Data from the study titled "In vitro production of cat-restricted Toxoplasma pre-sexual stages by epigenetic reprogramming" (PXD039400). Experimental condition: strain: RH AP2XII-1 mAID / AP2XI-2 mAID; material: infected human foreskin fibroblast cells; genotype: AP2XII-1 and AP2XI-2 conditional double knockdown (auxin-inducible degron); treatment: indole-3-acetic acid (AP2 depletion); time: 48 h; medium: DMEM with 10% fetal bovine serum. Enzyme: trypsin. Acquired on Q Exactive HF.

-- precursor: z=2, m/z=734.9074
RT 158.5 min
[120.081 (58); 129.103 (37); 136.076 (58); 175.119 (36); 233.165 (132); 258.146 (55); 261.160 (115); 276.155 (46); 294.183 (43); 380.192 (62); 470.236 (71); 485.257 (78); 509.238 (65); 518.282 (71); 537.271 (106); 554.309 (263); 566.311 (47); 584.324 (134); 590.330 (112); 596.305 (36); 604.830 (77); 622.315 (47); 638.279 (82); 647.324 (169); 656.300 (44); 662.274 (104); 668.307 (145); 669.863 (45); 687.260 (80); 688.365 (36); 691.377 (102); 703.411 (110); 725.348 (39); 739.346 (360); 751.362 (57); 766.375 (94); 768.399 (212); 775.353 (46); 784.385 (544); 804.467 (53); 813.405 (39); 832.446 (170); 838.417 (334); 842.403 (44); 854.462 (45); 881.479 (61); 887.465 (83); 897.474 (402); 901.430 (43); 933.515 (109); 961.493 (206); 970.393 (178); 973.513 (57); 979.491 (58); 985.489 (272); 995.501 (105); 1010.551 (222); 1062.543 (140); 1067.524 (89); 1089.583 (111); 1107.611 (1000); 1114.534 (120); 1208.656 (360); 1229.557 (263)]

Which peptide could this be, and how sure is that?
IFTPLLHEIEEK
ID confidence: 99%

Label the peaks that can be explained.
1107.611 (y9) | 784.385 (y6) | 897.474 (y7) | 1208.656 (y10) | 554.309 (y9^2+) | 1010.551 (y8) | 647.324 (y5) | 233.165 (a2) | 261.160 (b2) | 590.330 (internal PLLHE) | 1089.583 (y9-H2O) | 703.411 (internal PLLHEI) | 933.515 (b8-H2O) | 766.375 (y6-H2O) | 604.830 (y10^2+) | 518.282 (y4) | 509.238 (internal HEIE) | 380.192 (internal LHE) | 120.081 (F immonium) | 258.146 (y2-H2O) | 276.155 (y2) | 129.103 (y1-H2O)
Likely interfering peptide: AAVDEFVAMNEFK (2+, m/z 735.85): 294.183 (y2) | 537.271 (y4) | 668.307 (y5) | 739.346 (y6) | 838.417 (y7) | 1229.557 (y10)